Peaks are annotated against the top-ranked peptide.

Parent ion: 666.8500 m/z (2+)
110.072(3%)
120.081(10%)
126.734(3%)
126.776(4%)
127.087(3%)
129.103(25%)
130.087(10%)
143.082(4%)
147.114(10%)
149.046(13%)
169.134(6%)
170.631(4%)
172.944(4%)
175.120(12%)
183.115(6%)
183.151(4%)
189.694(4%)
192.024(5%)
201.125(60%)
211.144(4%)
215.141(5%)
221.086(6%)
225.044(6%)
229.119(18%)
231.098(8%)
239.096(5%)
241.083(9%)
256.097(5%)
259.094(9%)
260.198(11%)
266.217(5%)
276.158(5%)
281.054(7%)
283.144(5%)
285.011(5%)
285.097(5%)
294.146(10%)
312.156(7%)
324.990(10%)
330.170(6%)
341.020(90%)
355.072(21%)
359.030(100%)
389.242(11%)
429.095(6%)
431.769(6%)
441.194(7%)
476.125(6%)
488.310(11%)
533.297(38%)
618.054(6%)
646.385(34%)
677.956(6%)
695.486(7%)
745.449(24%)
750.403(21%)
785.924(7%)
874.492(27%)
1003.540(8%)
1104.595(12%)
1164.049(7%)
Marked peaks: {"129.103": "y1-H2O", "130.087": "y1-NH3", "147.114": "y1", "201.125": "a2", "229.119": "b2", "260.198": "y2", "312.156": "b3-H2O", "330.170": "b3", "389.242": "y3", "441.194": "b4-H2O", "533.297": "y5", "646.385": "y6", "745.449": "y7", "874.492": "y8", "1003.540": "y9", "1104.595": "y10"}
Rank 1: DLTEEVIGSELK, probability 0.99
PTMs: none; Formula: C57H97N13O23; Calculated monoisotopic mass: 1331.6820 Da; Explained intensity: 39%; From protein: Sialidase-3 (NEU3, Q9UQ49); Residues: 143-154; Observed mass: 1331.685 Da; Order not fixed by the main ion series: D1-L2, G8-S9

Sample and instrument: The origin of the sample is Homo sapiens. The protease used was trypsin. Fragment ions were generated by HCD.